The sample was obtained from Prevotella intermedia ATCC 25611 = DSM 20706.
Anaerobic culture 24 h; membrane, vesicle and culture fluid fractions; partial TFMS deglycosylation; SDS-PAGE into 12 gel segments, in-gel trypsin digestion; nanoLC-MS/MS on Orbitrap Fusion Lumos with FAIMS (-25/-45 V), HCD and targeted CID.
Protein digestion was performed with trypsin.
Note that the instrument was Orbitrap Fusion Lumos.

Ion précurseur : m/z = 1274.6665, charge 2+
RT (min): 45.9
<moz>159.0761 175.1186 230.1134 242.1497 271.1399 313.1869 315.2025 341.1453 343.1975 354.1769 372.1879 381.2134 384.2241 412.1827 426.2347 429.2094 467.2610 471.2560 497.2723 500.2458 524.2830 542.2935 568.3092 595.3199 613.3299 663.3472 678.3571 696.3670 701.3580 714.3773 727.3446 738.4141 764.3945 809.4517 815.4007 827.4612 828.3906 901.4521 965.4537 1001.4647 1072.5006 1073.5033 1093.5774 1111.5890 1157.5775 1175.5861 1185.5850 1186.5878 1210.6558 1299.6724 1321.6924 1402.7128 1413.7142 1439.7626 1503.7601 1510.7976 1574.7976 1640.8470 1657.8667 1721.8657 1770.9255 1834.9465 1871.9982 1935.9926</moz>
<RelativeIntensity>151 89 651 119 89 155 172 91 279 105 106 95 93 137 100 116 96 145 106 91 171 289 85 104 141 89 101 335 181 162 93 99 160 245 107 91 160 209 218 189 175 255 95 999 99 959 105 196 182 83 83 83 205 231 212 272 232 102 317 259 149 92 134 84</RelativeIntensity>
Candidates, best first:
#1 SAAIQAATLFATQVPLHTM[Oxidation]QASFK (high, 99%)
Mods: oxidation on M19
Chemical formula: C114H182N30O34S
Cleavages seen: 16 of 23
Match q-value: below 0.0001
Measured neutral mass: 2547.318 Da
What each peak is: 381.2134 y(3) | 727.3446 y(6) | 828.3906 y(7) | 965.4537 y(8) | 1175.5861 y(10) | 1402.7128 y(12) | 1503.7601 y(13) | 1574.7976 y(14) | 1721.8657 y(15) | 1834.9465 y(16) | 1935.9926 y(17) | 159.0761 b(2) | 230.1134 b(3) | 343.1975 b(4) | 471.2560 b(5) | 542.2935 b(6) | 613.3299 b(7) | 714.3773 b(8) | 827.4612 b(9) | 663.3472 y(6)-CH4SO | 764.3945 y(7)-CH4SO | 901.4521 y(8)-CH4SO | 1111.5890 y(10)-CH4SO | 1157.5775 y(10)-H2O | 1210.6558 y(11)-CH4SO | 1439.7626 y(13)-CH4SO | 1510.7976 y(14)-CH4SO | 1657.8667 y(15)-CH4SO | 1871.9982 y(17)-CH4SO | 524.2830 b(6)-H2O | 595.3199 b(7)-H2O | 696.3670 b(8)-H2O | 809.4517 b(9)-H2O | 315.2025 a(4) | 242.1497 int(IQ) | 271.1399 int(QAA) | 313.1869 int(AIQ) | 372.1879 int(QAAT) | 384.2241 int(AAIQ) | 426.2347 int(TQVP)